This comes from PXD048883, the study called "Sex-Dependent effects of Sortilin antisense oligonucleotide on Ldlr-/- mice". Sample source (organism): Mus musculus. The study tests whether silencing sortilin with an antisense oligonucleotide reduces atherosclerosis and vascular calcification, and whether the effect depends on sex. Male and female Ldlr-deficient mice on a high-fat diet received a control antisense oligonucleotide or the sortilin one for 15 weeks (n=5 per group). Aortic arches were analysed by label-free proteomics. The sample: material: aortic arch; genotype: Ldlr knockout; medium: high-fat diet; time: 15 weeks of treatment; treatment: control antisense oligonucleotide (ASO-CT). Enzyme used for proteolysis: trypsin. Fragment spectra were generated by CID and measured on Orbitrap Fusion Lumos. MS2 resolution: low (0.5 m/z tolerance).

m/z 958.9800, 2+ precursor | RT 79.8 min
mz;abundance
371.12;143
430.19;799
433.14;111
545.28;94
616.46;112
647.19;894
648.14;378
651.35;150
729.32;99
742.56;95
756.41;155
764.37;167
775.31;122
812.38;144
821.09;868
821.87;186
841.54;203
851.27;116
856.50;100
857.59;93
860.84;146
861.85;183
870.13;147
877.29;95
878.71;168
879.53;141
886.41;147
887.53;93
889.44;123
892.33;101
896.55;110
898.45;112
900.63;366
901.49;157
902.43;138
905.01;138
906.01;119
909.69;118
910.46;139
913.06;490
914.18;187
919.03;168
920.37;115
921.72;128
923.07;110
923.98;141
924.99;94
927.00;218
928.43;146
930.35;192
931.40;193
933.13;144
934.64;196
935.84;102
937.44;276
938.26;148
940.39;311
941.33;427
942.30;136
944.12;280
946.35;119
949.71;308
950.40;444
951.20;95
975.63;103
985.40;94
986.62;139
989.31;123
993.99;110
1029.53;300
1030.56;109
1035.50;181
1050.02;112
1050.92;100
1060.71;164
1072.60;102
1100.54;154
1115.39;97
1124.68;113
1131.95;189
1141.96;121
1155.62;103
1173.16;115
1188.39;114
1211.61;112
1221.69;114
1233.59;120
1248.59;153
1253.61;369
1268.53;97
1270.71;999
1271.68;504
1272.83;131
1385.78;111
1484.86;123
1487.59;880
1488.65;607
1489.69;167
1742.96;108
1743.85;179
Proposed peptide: unassigned